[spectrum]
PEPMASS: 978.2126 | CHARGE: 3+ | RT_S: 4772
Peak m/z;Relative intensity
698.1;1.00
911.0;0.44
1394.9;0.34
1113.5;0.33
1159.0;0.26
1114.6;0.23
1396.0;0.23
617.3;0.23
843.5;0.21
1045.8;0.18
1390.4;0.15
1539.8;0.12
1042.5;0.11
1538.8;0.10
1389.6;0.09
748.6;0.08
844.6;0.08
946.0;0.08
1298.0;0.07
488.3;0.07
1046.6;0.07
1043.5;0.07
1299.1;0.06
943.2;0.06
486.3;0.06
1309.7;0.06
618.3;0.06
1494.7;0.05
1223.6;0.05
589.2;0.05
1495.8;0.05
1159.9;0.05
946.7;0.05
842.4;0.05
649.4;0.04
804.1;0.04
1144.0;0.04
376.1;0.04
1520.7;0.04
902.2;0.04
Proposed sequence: [TMT6plex]-EEEPQEAAPVQTPPK[TMT6plex]PVAAEK[TMT6plex] (near certain)
Mods: a TMT 6/10/11-plex tag on the N-terminus, a TMT 6/10/11-plex tag on K15 and a TMT 6/10/11-plex tag on K21
Formula: C122[13C]12H217N28[15N]3O41
Matched intensity: 84%
Neutral mass: 2931.616 Da
Order taken from the database: E1-E2, P4-Q5, P9-V10, P14-K15, P16-K21
Assignments: y6 at 843.5 | y8 at 1298.0 | y9 at 1394.9 | y10^2+ at 748.6 | y13^2+ at 911.0 | y14^2+ at 946.0 | y18^2+ at 1159.0 | b2 at 488.3 | b3 at 617.3 | b5 at 842.4 | b6^2+ at 486.3 | b7 at 1042.5 | b8 at 1113.5 | b10 at 1309.7 | b12 at 1538.8 | b15^2+ at 1045.8 | b12-18 at 1520.7 | y16^3+ or y9^2+ at 698.1 | b3 isotope at 618.3 | y6 isotope at 844.6 | b7 isotope at 1043.5 | b8 isotope at 1114.6 | y8 isotope at 1299.1 | y9 isotope at 1396.0 | b12 isotope at 1539.8

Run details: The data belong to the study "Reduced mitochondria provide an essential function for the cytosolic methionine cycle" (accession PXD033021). Organism: Paratrimastix pyriformis. Sample conditions: material: cells; tmt channels: differential centrifugation subcellular fractions (LOPIT). The proteins had been digested by trypsin. Setup: Orbitrap Fusion, CID. The fragment scans are low resolution (about ±0.5 m/z).